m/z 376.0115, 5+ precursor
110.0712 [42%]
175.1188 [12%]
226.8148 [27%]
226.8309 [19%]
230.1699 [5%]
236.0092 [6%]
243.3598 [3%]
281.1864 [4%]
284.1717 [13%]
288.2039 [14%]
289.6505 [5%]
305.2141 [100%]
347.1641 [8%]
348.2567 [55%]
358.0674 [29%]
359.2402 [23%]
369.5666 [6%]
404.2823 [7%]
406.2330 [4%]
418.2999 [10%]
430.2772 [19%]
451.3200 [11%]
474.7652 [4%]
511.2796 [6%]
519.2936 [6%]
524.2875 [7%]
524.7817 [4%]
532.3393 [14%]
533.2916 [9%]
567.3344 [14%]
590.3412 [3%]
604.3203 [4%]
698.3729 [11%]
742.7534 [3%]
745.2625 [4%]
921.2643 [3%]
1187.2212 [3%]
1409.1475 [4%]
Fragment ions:
y1: 175.1188
y2: 288.2039
y3: 359.2402
y4: 430.2772
y5: 567.3344
y5++: 284.1717
y6: 698.3729
y7++: 406.2330
y8++: 474.7652
y11++: 604.3203
b1: 418.2999
b2: 532.3393
b7++: 533.2916
b7-H2O++: 524.2875
b7-NH3++: 524.7817
imm. H: 110.0712
whole tag: 305.2141
Hits:
  [TMTpro]-LNHSATHLMHAALR (prob. 99%)
Modifications: a TMTpro tag on the N-terminus | Molecular formula: C75[13C]7H135N25[15N]2O21S | Mass error: -0.6 ppm | Bond coverage: 11 of 13 | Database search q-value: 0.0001 | Precursor neutral mass: 1875.021 Da | Order not shown by the fragments: S4-T6

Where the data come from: The protease used was trypsin. Spectrometer: Orbitrap Fusion Lumos.